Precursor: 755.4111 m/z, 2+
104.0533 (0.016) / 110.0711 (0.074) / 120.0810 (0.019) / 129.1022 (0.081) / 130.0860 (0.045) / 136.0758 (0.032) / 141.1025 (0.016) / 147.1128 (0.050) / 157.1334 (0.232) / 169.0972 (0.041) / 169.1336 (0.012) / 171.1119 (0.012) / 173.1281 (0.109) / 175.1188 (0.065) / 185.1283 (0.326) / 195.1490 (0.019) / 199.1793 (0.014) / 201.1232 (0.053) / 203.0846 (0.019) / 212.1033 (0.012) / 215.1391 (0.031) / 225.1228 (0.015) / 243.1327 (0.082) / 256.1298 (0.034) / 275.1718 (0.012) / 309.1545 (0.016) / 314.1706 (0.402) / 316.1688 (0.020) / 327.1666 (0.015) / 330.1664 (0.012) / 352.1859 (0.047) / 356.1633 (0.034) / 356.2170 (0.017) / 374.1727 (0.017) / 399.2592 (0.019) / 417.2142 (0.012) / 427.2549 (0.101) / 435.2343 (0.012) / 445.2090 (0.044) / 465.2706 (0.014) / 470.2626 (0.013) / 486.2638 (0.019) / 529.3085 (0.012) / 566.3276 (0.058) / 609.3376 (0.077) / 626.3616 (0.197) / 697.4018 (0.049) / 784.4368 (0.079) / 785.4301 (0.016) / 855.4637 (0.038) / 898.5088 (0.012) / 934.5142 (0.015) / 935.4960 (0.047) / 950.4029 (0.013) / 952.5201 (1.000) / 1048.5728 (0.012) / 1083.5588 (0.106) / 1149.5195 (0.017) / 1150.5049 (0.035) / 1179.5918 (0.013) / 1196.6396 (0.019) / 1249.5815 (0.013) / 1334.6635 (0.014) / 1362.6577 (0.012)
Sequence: AIELMPASAPPLSGR (prob. 0.99)
PTMs: none; Elemental formula: C66H112N18O20S; Calculated monoisotopic mass: 1508.8021 Da; Share of listed intensity explained: 80%; Bond coverage: 10 of 14; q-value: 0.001; From protein: Tetratricopeptide repeat-containing protein (SAMN04488557_1079, A0A1I7N282); Precursor neutral mass: 1508.808 Da
Fragment matches:
104.05 → imm(M)
141.10 → internal PA-CO
157.13 → a2
169.10 → internal PA
173.13 → internal LS-CO
175.12 → y1
185.13 → b2
201.12 → internal LS
215.14 → internal IE-CO
225.12 → internal IE-H2O
243.13 → internal IE
256.13 → internal PAS
314.17 → b3
327.17 → internal PASA
356.16 → internal ELM-H2O
356.22 → internal IEL
374.17 → internal ELM
399.26 → a4
427.25 → b4
529.31 → y5
609.34 → y6-NH3
626.36 → y6
697.40 → y7
784.44 → y8
855.46 → y9
934.51 → y10-H2O
935.50 → y10-NH3
952.52 → y10
1083.56 → y11
1196.64 → y12

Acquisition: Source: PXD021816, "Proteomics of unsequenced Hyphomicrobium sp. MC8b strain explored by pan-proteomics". Sample origin: Hyphomicrobium sp. MC8b. Cell pellets lysed in LDS buffer with bead beating; short SDS-PAGE, single gel band in-gel trypsin digestion; nanoLC C18 90-min gradient on Q Exactive HF, Top20 data-dependent HCD, label-free quantification. Experimental condition: strain: MC8b; material: cells; medium: mineral minimal medium; time: exponential phase; genome: PRJEB40967. Enzymatic digestion was performed using trypsin. The instrument used was Q Exactive HF.